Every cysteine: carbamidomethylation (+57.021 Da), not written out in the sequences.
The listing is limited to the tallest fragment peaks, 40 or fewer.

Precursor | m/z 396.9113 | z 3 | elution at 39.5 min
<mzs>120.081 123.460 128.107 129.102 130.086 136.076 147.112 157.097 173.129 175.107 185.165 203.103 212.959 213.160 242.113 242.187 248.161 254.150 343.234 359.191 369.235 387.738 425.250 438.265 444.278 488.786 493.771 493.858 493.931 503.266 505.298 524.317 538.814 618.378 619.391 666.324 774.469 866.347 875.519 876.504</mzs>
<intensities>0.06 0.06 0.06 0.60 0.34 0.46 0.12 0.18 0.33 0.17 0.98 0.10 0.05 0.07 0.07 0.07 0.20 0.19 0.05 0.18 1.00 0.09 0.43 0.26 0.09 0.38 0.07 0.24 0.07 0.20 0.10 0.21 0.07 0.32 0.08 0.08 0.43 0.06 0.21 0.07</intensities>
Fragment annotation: 185.165 is a2, 129.102 is y1-H2O, 774.469 is y7, 488.786 is y9^2+, 130.086 is y1-NH3, 618.378 is y5, 438.265 is y8^2+, 875.519 is y8, 248.161 is y2, 157.097 is int(GV), 359.191 is y3-H2O, 175.107 is int(TT-CO), 147.112 is y1, 505.298 is y4, 203.103 is int(TT), 387.738 is y7^2+, 242.187 is int(LK), 213.160 is b2
Putative peptide: LVTTGVLKQ(deam)TK - 99%
Calculated mass: 1187.7125 Da
Error: -0.4 ppm
Protein match: Histone H1.0 (H1-0, P07305)
Residues: 75-85
Neutral mass: 1187.712 Da
Order not shown by the fragments: L1-V2, G5-V6, K8-Q9

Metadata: Species of origin: Homo sapiens. The sample: clinical group: acute myeloid leukemia; method: Q Exactive LC-MS/MS. Digested with trypsin. Fragmented using HCD.